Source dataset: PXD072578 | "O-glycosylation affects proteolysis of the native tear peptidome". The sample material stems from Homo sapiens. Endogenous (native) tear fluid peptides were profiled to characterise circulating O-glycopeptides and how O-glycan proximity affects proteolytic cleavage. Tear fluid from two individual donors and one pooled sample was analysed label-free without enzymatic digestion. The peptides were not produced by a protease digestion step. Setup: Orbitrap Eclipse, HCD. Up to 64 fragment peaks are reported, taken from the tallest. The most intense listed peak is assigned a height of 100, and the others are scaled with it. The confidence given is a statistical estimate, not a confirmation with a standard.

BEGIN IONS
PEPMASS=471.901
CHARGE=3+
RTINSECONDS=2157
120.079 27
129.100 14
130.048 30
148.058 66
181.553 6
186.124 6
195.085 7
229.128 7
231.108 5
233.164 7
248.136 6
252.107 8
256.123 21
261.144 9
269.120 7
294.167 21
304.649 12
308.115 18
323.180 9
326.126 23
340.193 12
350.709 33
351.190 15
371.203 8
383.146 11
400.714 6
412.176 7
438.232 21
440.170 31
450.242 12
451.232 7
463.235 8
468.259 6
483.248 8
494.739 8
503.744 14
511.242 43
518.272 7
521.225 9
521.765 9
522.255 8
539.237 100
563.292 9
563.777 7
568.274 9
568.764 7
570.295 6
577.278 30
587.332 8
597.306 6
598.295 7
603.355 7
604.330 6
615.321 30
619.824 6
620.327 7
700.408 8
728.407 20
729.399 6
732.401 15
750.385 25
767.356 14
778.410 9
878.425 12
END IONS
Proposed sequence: GMHGGVPGGKQFIE - secure
Matched intensity: 58% | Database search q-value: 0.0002 | Protein: Extracellular glycoprotein lacritin (LACRT, Q9GZZ8) | Location: 105-118 | Taxon: Homo sapiens
What each peak is:
mz,ion
539.24,b_6
148.06,y_1
511.24,a_6
440.17,b_5
577.28,b_12^2
130.05,y_1-18
615.32,int. PGGKQF
120.08,F immonium
326.13,b_3
438.23,y_8^2
308.12,b_3-18
503.74,b_11^2
340.19,int. PGGK
878.43,b_10
383.15,b_4
778.41,y_7
261.14,y_2
521.23,b_6-18
568.27,b_12-18^2
494.74,b_11-18^2
371.20,int. GGKQ
252.11,int. HGG
195.09,int. HG
568.76,b_12-17^2
412.18,a_5
186.12,int. GK